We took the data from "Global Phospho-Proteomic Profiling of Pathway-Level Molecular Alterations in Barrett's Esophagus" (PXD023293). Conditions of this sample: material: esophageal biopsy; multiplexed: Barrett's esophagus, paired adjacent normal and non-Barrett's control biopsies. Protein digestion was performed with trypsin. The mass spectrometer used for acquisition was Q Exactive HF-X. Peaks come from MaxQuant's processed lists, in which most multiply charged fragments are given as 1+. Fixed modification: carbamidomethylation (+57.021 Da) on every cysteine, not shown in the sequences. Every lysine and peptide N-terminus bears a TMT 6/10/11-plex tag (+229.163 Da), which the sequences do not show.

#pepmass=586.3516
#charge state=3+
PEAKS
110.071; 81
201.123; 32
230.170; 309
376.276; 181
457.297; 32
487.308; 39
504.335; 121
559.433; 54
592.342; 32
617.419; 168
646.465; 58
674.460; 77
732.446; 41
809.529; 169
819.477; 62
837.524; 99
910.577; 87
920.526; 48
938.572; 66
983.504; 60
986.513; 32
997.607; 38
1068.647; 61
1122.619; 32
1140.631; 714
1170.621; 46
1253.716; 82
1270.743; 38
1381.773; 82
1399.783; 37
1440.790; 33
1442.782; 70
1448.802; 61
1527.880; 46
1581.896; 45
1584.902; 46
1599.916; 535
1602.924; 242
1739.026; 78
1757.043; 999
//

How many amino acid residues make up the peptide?
Residues: 9.

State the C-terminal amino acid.
It is lysine (K).

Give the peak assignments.
376.276 → y1
504.335 → y2
617.419 → y3
732.446 → y4
819.477 → y5
920.526 → y6
1170.621 → y8
674.460 → b2
837.524 → b3
938.572 → b4
1140.631 → b6
1253.716 → b7
1381.773 → b8
487.308 → y2-NH3
1122.619 → b6-H2O
559.433 → a1
646.465 → a2
809.529 → a3
910.577 → a4
1757.043 → precursor
230.170 → whole tag

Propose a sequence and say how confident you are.
KSYTSDLQK
ID confidence: 99%

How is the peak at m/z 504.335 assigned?
m/z 504.335 is labelled y2, which refers to the last 2 residues (QK), charge 1+.

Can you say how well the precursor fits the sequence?
Computed m/z 586.3519, giving -0.5 ppm error.

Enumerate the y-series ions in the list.
y1, y2, y3, y4, y5, y6 and y8.